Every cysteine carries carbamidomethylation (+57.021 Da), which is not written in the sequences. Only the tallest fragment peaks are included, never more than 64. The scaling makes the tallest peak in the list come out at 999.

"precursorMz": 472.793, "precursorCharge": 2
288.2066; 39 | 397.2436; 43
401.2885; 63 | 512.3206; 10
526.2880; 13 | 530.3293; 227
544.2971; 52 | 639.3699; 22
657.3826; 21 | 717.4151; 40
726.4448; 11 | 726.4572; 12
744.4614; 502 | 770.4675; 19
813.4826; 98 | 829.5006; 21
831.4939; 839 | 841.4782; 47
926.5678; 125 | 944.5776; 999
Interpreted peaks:
- y2 +IR, 288.21
- y3 +L, 401.29
- y4 +E, 530.33
- y5 +K[hydroxyisobutyryl], 744.46
- y6 +S, 831.49
- b4, 544.30
- b5 +L, 657.38
- b6 +I, 770.47
- y4-H2O, 512.32
- y5-H2O, 726.44
- y6-H2O, 813.48
- b3-H2O, 397.24
- b4-H2O, 526.29
- b5-H2O, 639.37
- p, 944.58
Candidates, best first:
- ISK[hydroxyisobutyryl]ELIR 0.90
Modified residues: hydroxyisobutyrylation on K3
Theoretical neutral mass: 943.5702 Da
Observed mass: 943.571 Da
Order not fixed by the main ion series: none

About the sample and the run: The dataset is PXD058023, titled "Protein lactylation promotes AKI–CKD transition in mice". Sample from Mus musculus. Sample conditions: material: kidney. Digestion enzyme: trypsin. Acquisition instrument: timsTOF Pro. Note that fragments of known charge are reported as if singly charged.